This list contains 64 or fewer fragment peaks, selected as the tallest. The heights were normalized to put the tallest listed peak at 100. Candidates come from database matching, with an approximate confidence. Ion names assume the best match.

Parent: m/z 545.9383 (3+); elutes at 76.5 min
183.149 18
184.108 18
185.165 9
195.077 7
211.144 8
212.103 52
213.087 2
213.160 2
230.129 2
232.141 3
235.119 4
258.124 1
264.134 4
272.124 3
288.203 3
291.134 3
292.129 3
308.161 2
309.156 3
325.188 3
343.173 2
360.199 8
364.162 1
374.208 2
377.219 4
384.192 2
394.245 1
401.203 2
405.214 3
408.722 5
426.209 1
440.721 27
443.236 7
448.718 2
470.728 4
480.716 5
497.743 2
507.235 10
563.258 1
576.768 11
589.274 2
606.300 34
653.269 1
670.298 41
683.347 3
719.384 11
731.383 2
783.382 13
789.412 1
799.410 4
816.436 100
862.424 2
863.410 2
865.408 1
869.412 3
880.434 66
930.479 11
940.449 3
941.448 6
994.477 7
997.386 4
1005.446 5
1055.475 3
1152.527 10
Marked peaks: 288.203 (y_2+ +LR) | 683.347 (y_5+ +HEE) | 869.412 (y_7+ +GE) | 940.449 (y_8+ +A) | 470.728 (y_8++) | 1055.475 (y_9+ +D) | 1152.527 (y_10+ +P) | 576.768 (y_10++) | 213.160 (b_2+ +IV) | 185.165 (a_2+)
Rank 1: IVDGVPDAGEHEELR 0.90
Mods: none
Chemical formula: C69H110N20O26
Bonds covered: 7 of 14
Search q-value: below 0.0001
From protein: 8-oxo-dGTP diphosphatase (CT0687, Q8KEK1)
Residues: 88-102
Precursor neutral mass: 1634.793 Da

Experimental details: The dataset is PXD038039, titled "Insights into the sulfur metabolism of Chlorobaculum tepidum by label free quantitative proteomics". The sample originates from Chlorobaculum tepidum TLS. Conditions of this sample: material: whole cell lysate; time: 40 hours post incubation. Digestion protease: trypsin. For these spectra the fragmentation method was HCD.